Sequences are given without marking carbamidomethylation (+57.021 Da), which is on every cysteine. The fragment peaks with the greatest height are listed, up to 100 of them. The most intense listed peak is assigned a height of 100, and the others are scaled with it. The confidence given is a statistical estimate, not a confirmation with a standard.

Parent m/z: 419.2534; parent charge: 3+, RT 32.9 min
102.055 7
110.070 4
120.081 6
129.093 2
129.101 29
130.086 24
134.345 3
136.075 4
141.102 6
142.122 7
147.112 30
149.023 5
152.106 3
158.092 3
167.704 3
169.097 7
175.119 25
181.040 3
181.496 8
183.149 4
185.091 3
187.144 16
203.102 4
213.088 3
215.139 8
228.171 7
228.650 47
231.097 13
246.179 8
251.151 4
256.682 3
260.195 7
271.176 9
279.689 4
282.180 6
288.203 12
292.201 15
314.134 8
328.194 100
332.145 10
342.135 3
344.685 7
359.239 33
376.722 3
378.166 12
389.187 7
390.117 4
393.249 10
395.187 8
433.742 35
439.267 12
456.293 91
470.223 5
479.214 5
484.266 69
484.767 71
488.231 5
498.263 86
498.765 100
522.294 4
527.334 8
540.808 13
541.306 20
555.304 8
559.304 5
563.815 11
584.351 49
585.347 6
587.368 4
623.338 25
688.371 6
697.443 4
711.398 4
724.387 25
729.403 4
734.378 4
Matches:
1. VKTETLGAPALR (prob. 0.90)
Modifications: none; Formula: C55H98N16O17; Precursor error: +7.0 ppm; Explained intensity: 35%; Cleavages seen: 8 of 11; Protein's organism: Toxoplasma gondii
Peak annotations:
* 175.119 = y1
* 288.203 = y2
* 359.239 = y3
* 456.293 = y4
* 228.650 = y4^2
* 527.334 = y5
* 584.351 = y6
* 697.443 = y7
* 228.171 = b2
* 559.304 = b5
* 729.403 = b7
* 484.767 = b10^2
* 541.306 = b11^2
* 158.092 = y1-NH3
* 271.176 = y2-NH3
* 439.267 = y4-NH3
* 711.398 = b7-H2O
* 282.180 = internal PAL
* 314.134 = internal TET-H2O
* 332.145 = internal TET
* 102.055 = imm E

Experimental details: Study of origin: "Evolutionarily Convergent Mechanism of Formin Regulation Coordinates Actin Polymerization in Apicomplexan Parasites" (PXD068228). The origin of the sample is Toxoplasma gondii ME49. Peptides were produced with trypsin as the protease. Mass spectrometer used: Orbitrap Eclipse.